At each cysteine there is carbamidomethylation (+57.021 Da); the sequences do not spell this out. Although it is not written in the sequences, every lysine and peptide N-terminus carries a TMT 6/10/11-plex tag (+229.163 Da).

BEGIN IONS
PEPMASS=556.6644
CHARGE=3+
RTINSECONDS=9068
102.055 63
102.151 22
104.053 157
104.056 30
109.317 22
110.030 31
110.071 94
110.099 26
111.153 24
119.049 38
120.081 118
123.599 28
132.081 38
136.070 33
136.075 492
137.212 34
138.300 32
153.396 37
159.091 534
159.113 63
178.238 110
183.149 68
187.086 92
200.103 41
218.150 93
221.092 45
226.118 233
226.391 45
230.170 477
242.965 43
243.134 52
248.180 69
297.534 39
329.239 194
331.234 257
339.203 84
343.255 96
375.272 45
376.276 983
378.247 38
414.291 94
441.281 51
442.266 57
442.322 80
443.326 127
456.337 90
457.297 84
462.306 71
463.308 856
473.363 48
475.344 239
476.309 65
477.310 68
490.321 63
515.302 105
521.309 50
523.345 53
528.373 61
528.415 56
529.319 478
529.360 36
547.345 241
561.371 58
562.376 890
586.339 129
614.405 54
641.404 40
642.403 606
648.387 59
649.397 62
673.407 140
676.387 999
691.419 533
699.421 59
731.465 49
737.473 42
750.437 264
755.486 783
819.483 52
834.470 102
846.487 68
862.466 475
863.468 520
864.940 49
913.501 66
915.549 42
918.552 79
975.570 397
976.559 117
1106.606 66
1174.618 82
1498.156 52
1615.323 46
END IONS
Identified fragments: 104.053 immonium M, 136.075 immonium Y, 221.092 int(YG), 230.170 intact tag, 376.276 y1+, 414.291 b2+, 463.308 y2+, 529.319 b3+, 562.376 y3+, 614.405 a4+, 642.403 b4+, 676.387 y4-NH3+, 737.473 b5-H2O+, 750.437 y5+, 755.486 b5+, 913.501 y6+, 918.552 b6+, 975.570 b7+, 1106.606 b8+
Call: ALDLLYGMVSK
How sure: confident
PTMs: only the fixed ones
Elemental formula: C71[13C]8H132N14[15N]2O20S
Precursor error: -1.2 ppm
Protein match: AP-3 complex subunit delta domain-containing protein (AP3D1, A0ABI8AS10)
Location: 360-370
Organism: Felis catus
Observed mass: 1666.971 Da

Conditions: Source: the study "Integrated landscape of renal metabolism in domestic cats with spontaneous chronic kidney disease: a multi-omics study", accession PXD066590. Species of origin: Felis catus. The protease here was trypsin. Data acquired on Orbitrap Fusion Lumos.